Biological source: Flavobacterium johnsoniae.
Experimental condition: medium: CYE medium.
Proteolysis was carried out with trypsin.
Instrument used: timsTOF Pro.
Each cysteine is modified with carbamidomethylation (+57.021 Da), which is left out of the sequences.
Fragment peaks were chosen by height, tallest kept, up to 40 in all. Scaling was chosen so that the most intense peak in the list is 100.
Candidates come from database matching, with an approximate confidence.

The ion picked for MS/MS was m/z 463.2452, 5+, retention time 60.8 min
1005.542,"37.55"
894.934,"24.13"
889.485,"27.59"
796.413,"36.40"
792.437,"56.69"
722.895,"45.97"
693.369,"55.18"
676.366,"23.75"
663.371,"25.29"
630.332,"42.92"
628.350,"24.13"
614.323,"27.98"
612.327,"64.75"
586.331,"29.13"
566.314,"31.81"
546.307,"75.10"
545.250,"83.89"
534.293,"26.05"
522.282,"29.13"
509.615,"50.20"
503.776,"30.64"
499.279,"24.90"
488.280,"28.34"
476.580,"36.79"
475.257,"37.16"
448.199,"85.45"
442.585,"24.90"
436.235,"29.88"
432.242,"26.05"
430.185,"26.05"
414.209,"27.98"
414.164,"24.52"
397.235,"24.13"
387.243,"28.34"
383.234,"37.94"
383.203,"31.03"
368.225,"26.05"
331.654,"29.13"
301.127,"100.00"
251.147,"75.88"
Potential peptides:
* MYHLLEHVGTKPNVFYHVK | high, 90%
Modified residues: none | Elemental formula: C109H162N28O26S | Matched intensity: 25% | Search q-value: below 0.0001 | Observed mass: 2311.190 Da | Stretches of unproven order: M1-L4, L5-T10, K11-N13, H17-K19
What each peak is:
| m/z | ion |
|---|---|
| 383.23 | y3 |
| 414.16 | b3-H2O |
| 414.21 | int(YHL) |
| 545.25 | b4 |
| 546.31 | y4 |
| 566.31 | y9(2+) |
| 693.37 | y5 |
| 792.44 | y6 |